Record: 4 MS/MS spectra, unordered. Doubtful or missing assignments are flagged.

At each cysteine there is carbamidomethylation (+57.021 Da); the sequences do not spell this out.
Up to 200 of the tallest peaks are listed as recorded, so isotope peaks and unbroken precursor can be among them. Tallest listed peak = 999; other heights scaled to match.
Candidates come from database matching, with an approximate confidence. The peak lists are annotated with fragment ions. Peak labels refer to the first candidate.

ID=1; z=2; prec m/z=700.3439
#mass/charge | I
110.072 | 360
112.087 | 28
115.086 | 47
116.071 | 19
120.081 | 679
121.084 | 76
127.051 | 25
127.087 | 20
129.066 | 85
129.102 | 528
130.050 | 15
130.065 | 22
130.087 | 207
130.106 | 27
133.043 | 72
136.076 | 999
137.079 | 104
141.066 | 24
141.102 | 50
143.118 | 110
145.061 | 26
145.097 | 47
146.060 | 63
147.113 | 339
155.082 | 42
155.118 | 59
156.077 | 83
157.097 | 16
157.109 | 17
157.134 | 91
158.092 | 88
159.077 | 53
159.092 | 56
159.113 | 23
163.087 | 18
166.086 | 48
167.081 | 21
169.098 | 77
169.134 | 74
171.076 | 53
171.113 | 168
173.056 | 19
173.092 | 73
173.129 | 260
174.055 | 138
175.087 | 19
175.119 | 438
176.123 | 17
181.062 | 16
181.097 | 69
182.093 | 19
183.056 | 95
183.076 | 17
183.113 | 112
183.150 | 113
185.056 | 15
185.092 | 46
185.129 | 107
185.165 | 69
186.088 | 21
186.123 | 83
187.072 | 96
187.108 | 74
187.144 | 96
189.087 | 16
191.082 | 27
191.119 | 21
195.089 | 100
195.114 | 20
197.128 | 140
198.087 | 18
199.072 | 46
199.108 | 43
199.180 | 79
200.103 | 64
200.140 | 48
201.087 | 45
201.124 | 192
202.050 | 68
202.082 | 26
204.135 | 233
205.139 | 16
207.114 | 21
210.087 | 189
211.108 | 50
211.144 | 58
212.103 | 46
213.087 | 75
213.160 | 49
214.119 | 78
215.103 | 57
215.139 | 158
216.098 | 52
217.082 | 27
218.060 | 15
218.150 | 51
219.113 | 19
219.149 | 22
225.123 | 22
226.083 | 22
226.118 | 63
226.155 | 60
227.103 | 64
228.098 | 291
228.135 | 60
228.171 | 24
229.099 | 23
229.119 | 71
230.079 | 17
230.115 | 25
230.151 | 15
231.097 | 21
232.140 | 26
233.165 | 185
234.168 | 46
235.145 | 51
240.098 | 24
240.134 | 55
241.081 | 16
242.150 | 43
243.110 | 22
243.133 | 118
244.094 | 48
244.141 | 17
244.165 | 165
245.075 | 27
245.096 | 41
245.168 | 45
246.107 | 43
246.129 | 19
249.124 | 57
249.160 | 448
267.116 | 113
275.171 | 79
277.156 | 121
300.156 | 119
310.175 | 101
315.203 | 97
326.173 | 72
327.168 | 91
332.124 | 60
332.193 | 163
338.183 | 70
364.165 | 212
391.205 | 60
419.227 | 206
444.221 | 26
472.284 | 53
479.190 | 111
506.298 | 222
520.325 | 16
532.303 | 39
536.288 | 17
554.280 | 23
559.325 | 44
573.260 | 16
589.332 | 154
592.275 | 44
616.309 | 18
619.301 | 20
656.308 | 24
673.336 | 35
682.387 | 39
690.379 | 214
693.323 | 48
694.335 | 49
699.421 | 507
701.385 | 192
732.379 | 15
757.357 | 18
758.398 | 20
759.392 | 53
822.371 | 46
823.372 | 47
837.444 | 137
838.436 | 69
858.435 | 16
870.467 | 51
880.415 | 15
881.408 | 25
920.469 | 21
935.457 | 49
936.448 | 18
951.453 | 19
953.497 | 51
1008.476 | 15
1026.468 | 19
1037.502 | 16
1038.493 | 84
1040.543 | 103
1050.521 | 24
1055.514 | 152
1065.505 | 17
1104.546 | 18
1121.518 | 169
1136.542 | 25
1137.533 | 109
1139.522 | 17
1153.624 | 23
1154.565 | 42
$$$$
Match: unidentified
Observed mass: 1398.673 Da

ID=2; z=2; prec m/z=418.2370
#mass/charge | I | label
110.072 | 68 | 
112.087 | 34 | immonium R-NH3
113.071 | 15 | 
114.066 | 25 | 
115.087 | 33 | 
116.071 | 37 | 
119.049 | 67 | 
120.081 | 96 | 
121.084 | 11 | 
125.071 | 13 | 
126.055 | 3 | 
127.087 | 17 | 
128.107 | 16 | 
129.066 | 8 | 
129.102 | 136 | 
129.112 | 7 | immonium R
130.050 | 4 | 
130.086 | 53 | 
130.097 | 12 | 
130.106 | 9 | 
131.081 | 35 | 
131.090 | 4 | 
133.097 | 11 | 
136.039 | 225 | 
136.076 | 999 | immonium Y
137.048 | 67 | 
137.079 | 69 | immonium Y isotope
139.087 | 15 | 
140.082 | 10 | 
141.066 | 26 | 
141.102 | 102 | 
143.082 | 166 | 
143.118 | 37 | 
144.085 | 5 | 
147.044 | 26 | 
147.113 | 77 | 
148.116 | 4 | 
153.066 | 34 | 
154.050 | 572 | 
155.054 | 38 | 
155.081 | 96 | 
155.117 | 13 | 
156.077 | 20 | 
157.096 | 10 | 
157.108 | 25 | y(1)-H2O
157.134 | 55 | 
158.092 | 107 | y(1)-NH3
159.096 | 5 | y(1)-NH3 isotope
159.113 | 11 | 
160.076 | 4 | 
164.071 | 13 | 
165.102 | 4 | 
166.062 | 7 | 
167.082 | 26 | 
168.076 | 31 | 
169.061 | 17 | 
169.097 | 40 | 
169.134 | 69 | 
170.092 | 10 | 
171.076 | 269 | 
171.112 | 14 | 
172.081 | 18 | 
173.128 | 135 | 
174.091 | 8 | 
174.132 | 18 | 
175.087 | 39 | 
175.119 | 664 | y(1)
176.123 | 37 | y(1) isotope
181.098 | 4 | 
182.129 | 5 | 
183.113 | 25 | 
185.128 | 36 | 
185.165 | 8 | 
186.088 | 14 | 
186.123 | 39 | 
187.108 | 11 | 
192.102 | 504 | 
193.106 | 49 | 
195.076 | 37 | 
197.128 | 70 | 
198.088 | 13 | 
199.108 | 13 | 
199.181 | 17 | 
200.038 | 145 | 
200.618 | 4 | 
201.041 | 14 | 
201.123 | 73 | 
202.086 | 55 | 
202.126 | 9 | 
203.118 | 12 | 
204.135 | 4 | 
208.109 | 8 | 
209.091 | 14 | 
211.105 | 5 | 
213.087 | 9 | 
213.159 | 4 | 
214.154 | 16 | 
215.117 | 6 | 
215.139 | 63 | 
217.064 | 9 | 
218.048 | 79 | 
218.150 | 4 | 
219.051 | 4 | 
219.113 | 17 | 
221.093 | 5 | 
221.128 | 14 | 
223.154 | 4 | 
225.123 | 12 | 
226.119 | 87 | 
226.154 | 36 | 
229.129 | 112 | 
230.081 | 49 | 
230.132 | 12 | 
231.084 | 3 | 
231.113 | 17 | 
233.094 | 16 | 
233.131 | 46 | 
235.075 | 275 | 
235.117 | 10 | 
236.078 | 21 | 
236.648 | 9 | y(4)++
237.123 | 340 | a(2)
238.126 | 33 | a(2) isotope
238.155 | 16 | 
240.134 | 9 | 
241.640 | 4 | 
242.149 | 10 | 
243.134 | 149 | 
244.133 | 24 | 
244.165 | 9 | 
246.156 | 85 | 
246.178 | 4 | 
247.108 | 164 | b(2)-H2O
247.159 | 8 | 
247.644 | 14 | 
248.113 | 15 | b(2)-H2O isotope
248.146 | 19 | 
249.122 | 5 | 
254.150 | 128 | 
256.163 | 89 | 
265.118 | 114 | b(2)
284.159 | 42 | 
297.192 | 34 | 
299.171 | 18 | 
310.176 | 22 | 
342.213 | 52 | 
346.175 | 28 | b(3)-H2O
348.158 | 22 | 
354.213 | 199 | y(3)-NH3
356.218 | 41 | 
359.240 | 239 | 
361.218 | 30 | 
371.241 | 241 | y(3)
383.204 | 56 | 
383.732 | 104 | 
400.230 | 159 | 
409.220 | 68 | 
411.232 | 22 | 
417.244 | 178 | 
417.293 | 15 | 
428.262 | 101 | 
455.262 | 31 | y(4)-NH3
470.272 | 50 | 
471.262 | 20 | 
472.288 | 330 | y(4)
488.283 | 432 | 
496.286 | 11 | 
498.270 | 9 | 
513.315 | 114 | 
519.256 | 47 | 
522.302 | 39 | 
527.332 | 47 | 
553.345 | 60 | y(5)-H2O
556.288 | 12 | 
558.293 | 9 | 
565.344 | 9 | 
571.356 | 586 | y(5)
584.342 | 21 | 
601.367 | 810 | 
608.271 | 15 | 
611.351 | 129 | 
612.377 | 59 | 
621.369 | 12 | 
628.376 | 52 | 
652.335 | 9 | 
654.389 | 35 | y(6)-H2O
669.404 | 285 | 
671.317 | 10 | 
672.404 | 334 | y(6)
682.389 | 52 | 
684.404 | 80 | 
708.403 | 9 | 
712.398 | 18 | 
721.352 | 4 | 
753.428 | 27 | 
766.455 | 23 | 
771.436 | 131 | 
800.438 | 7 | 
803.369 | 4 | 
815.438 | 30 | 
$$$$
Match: YTVTPVR, very likely, 90%
Molecular formula: C38H62N10O11; Bonds covered: 5 of 6; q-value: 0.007; Observed mass: 834.459 Da; Order not fixed by the main ion series: P5-V6

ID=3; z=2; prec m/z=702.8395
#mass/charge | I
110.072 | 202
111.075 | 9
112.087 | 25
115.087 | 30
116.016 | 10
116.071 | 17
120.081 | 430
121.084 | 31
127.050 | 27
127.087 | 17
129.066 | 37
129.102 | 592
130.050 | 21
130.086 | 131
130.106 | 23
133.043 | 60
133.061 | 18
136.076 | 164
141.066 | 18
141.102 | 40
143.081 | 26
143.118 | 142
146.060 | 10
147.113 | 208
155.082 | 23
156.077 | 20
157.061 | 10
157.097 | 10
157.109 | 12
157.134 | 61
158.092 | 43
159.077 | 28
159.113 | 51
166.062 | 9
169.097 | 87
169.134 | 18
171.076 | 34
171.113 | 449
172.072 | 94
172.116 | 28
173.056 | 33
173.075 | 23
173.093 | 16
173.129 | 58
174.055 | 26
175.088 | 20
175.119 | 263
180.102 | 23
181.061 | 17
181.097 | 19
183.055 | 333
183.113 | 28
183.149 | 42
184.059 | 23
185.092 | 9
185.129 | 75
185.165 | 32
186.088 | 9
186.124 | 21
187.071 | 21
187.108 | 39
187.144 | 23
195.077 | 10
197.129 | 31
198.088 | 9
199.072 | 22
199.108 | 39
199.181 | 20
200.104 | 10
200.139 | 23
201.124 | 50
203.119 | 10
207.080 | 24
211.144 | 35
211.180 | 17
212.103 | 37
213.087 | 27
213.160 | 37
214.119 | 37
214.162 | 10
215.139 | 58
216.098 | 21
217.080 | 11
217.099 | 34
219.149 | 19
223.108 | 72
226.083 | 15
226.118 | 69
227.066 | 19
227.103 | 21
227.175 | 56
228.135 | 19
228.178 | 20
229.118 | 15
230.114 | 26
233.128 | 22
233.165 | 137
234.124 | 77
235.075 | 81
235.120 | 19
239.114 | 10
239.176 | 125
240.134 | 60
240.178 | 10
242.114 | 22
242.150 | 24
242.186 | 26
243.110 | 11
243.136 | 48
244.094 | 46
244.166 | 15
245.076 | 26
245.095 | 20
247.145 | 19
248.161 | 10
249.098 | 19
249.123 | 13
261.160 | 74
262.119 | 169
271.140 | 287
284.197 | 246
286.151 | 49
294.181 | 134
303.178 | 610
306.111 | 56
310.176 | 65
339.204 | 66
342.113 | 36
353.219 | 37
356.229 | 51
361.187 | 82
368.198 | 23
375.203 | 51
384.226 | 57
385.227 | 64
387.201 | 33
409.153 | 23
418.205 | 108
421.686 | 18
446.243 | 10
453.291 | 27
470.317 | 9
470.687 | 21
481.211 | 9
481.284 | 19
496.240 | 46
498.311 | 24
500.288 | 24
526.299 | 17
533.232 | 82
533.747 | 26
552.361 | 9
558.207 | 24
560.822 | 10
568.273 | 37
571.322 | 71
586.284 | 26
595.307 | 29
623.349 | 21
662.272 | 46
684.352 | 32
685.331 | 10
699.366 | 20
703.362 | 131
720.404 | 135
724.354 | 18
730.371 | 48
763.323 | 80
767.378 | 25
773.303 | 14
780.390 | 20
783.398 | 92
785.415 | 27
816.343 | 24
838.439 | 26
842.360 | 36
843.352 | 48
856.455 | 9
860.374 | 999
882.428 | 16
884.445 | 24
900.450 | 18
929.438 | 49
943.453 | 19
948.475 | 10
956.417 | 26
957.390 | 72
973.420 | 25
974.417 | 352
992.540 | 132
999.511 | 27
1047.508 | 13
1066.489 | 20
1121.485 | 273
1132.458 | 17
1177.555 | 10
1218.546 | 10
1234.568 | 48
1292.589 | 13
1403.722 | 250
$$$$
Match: no confident match
Observed mass: 1403.664 Da

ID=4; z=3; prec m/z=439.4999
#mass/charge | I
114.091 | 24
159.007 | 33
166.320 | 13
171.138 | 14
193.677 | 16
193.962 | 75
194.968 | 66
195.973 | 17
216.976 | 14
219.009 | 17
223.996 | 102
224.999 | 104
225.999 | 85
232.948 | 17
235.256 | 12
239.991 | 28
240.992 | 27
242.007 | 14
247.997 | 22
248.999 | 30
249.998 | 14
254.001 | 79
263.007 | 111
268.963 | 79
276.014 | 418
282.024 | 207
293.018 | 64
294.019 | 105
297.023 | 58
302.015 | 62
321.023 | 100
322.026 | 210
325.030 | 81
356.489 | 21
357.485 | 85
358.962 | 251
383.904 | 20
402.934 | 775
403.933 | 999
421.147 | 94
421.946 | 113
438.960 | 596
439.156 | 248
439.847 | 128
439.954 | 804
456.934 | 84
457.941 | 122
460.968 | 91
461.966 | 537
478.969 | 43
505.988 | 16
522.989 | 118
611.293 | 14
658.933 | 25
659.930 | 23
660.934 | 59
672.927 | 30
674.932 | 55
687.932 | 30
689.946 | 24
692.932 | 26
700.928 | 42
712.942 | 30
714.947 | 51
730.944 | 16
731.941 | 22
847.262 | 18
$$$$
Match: M[Oxidation]AADM[Oxidation]DSSWDR, long shot, 30% or something else, likely, 70%
Observed mass: 1315.478 Da

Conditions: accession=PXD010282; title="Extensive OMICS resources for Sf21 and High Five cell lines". Species in the dataset: Spodoptera frugiperda and Trichoplusia ni. The sample was digested using trypsin. Charge deconvolution was applied to those fragments whose charge was readable.